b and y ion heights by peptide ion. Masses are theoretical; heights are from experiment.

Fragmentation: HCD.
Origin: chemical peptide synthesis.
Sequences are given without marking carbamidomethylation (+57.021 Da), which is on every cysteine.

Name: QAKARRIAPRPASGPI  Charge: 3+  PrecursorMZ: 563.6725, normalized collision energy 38
BEGIN PEAKS
200.103 [22] b2
229.155 [999] y2
286.176 [149] y3
356.222 [170] b6++
373.208 [19] y4
412.764 [57] b7++
448.283 [68] b8++
541.298 [97] y6
555.336 [49] b5
567.841 [87] y11++
574.860 [93] b10++
623.386 [31] b11++
645.891 [25] y12++
658.905 [56] b12++
681.410 [100] y13++
730.931 [134] b14++
745.457 [120] y14++
780.976 [142] y15++
794.452 [158] y8
865.489 [104] y9
978.573 [190] y10
END PEAKS

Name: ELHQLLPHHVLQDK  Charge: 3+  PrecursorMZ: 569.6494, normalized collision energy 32
BEGIN PEAKS
147.113 [314] y1
262.140 [422] y2
370.208 [999] y6++
380.193 [477] b3
390.198 [165] y3
438.738 [325] y7++
484.769 [25] b8++
487.264 [807] y8++
503.282 [610] y4
508.251 [270] b4
543.806 [178] y9++
553.299 [128] b9++
600.348 [209] y10++
602.351 [654] y5
602.833 [115] b10++
621.336 [353] b5
659.375 [32] b11++
664.378 [268] y11++
723.404 [29] b12++
732.907 [322] y12++
734.420 [406] b6
739.410 [844] y6
780.918 [22] b13++
831.472 [24] b7
876.469 [210] y7
968.531 [177] b8
973.521 [562] y8
1086.605 [77] y9
1199.690 [60] y10
END PEAKS

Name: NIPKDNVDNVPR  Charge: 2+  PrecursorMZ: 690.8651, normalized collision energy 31
BEGIN PEAKS
175.119 [9] y1
228.134 [48] b2
272.172 [49] y2
325.187 [3] b3
371.240 [8] y3
485.283 [87] y4
528.775 [78] y9++
555.283 [3] b10++
577.302 [999] y10++
600.310 [46] y5
633.844 [24] y11++
682.352 [40] b6
699.378 [19] y6
813.421 [61] y7
896.447 [3] b8
928.448 [180] y8
1056.543 [48] y9
1153.596 [357] y10
END PEAKS

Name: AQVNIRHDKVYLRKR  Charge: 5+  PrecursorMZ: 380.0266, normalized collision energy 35
BEGIN PEAKS
175.119 [699] y1
200.103 [129] b2
230.161 [11] y3++
278.848 [8] y6+++
286.703 [65] y4++
303.214 [152] y2
321.547 [19] y7+++
359.889 [35] y8+++
368.235 [437] y5++
405.575 [126] y9+++
417.769 [515] y6++
457.609 [287] y10+++
459.315 [24] y3
481.817 [851] y7++
495.304 [373] y11+++
526.298 [13] b5
531.971 [25] b13+++
533.318 [999] y12+++
539.330 [265] y8++
566.341 [119] y13+++
572.399 [37] y4
607.859 [198] y9++
682.399 [26] b6
834.531 [22] y6
END PEAKS

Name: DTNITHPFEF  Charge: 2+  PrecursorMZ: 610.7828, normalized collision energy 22
BEGIN PEAKS
166.086 [999] y1
217.082 [469] b2
295.129 [131] y2
331.125 [437] b3
444.209 [343] b4
463.722 [18] b8++
502.745 [193] y8++
528.243 [281] b9++
539.250 [519] y4
545.257 [128] b5
553.269 [74] y9++
676.309 [186] y5
682.315 [286] b6
777.357 [999] y6
890.441 [318] y7
926.437 [218] b8
1004.484 [518] y8
1055.479 [603] b9
END PEAKS

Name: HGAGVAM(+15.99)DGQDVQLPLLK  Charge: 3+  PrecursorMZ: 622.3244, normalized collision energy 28
BEGIN PEAKS
147.113 [157] y1
195.088 [18] b2
247.130 [44] b6++
260.197 [146] y2
266.125 [24] b3
320.647 [222] b7++
323.146 [45] b4
373.281 [57] y3
378.161 [197] b8++
405.776 [24] y7++
406.671 [147] b9++
422.215 [468] b5
470.334 [999] y4
470.701 [63] b10++
493.252 [691] b6
527.319 [13] y9++
528.214 [251] b11++
577.748 [49] b12++
583.418 [299] y5
640.287 [306] b7
641.778 [48] b13++
698.320 [84] b14++
711.476 [555] y6
755.314 [178] b8
810.545 [308] y7
812.336 [159] b9
925.572 [604] y8
940.394 [114] b10
1053.630 [97] y9
1055.421 [290] b11
1110.652 [49] y10
1154.490 [60] b12
1225.679 [78] y11
1282.548 [23] b13
1395.632 [19] b14
END PEAKS

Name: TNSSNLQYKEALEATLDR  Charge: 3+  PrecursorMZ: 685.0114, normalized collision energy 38
BEGIN PEAKS
175.119 [999] y1
216.098 [614] b2
290.146 [154] y2
303.130 [90] b3
403.230 [177] y3
504.278 [372] y4
573.312 [74] y10++
575.315 [971] y5
617.289 [45] b6
654.843 [53] y11++
704.357 [840] y6
718.873 [38] y12++
775.415 [38] y13++
817.441 [579] y7
832.436 [30] y14++
875.952 [22] y15++
888.479 [721] y8
919.468 [75] y16++
1017.521 [791] y9
1145.616 [484] y10
1308.679 [468] y11
1436.738 [155] y12
1549.822 [29] y13
END PEAKS

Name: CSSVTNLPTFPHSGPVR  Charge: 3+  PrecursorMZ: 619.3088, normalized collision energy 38
BEGIN PEAKS
175.119 [159] y1
248.070 [250] b2
326.680 [198] y6++
335.102 [186] b3
371.240 [17] y3
375.206 [188] y7++
428.262 [130] y4
448.741 [66] y8++
499.264 [14] y9++
515.294 [315] y5
547.791 [212] y10++
604.333 [19] y11++
652.353 [152] y6
749.405 [999] y7
896.474 [174] y8
997.521 [190] y9
1094.574 [890] y10
1207.658 [38] y11
1321.701 [13] y12
END PEAKS

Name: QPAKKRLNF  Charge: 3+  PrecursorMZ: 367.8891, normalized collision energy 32
BEGIN PEAKS
166.086 [999] y1
280.129 [51] y2
355.227 [47] b6++
403.256 [448] y6++
411.769 [258] b7++
438.774 [238] y7++
468.791 [405] b8++
487.301 [101] y8++
549.314 [253] y4
677.409 [491] y5
805.504 [170] y6
876.541 [143] y7
END PEAKS

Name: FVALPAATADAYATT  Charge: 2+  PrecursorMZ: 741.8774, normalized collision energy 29
BEGIN PEAKS
120.066 [97] y1
221.113 [288] y2
247.144 [453] b2
318.181 [999] b3
431.265 [126] b4
670.392 [37] b7
957.504 [39] b10
1028.541 [120] b11
1052.490 [68] y11
1191.604 [25] b12
1262.642 [27] b13
END PEAKS

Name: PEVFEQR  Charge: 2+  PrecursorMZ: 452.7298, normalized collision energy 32
BEGIN PEAKS
175.119 [135] y1
227.103 [655] b2
290.148 [11] y4++
303.178 [387] y2
326.171 [109] b3
432.220 [108] y3
473.239 [11] b4
579.289 [568] y4
678.357 [999] y5
807.400 [871] y6
END PEAKS

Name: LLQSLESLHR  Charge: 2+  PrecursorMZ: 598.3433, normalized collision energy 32
BEGIN PEAKS
175.119 [200] y1
227.175 [274] b2
312.178 [140] y2
321.172 [11] y5++
355.234 [106] b3
377.714 [20] y6++
421.230 [32] y7++
425.262 [79] y3
442.266 [56] b4
485.259 [167] y8++
512.294 [353] y4
541.801 [126] y9++
555.350 [10] b5
641.337 [456] y5
684.393 [7] b6
754.421 [320] y6
771.425 [4] b7
841.453 [999] y7
969.511 [677] y8
1021.568 [8] b9
1082.595 [55] y9
END PEAKS

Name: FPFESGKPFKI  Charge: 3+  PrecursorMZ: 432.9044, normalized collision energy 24
BEGIN PEAKS
132.102 [86] y1
245.128 [128] b2
252.663 [74] y4++
260.197 [45] y2
388.737 [30] y7++
392.197 [14] b3
397.198 [17] b7++
407.265 [17] y3
445.724 [8] b8++
453.258 [27] y8++
504.318 [160] y4
521.239 [22] b4
526.792 [355] y9++
575.319 [999] y10++
583.306 [99] b10++
665.293 [32] b6
689.434 [18] y6
776.466 [77] y7
793.388 [35] b7
890.441 [14] b8
905.509 [66] y8
1037.509 [6] b9
1052.578 [21] y9
END PEAKS